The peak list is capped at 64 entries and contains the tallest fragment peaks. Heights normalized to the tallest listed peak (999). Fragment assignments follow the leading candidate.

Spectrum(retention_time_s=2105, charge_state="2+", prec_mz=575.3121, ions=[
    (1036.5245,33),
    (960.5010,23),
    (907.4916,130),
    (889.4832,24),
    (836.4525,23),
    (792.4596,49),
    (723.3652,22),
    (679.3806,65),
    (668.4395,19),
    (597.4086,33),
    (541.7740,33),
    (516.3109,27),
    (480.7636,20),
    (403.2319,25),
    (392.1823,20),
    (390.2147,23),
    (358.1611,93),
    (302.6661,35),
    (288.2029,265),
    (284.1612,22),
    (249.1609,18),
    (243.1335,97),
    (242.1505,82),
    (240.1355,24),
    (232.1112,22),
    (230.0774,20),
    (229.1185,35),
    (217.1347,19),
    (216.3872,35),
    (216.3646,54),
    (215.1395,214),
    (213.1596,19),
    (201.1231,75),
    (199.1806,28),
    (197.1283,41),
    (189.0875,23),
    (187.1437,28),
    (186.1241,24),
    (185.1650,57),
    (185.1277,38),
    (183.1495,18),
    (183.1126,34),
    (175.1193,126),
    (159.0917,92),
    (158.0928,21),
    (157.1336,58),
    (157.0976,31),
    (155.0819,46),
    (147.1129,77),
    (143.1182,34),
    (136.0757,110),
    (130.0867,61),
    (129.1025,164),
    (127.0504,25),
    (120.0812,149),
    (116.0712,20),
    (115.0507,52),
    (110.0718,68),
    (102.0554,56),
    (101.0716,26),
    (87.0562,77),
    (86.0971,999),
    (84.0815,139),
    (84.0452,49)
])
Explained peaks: 175.1193 (y1); 288.2029 (y2); 403.2319 (y3); 516.3109 (y4); 679.3806 (y5); 792.4596 (y6); 907.4916 (y7); 1036.5245 (y8); 243.1335 (b2); 358.1611 (b3); 158.0928 (y1-NH3); 889.4832 (y7-H2O); 215.1395 (a2); 201.1231 (internal-DL-CO); 229.1185 (internal-DL); 392.1823 (internal-DLY); 84.0452 (E-H2O immonium); 86.0971 (L/I immonium); 102.0554 (E immonium); 136.0757 (Y immonium)
Best match: IEDLYLDLR
Reliability: 99%
Other possibilities: n/a
Mods: none; Theoretical neutral mass: 1148.6077 Da; Precursor error: +1.7 ppm; From protein: Spectrin beta chain (EmuJ_000849000, A0A068YF82); Order not shown by the fragments: none

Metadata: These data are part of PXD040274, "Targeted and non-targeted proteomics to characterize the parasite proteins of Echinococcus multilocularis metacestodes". Organism of origin: Echinococcus multilocularis. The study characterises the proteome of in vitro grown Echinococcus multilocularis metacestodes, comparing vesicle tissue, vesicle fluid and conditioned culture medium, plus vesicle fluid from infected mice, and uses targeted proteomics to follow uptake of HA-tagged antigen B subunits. Vesicle tissue lysed in 8 M urea, reduced, alkylated, short SDS-PAGE, lane cut into five slices, in-gel trypsin digestion; nanoLC C18 40-min gradient on Q Exactive, data-dependent top-10 label-free acquisition. Recorded for this sample: material: metacestode vesicle tissue; method: nanoLC C18, Q Exactive, data-dependent label-free. Protease used: trypsin. Ion dissociation was performed by HCD.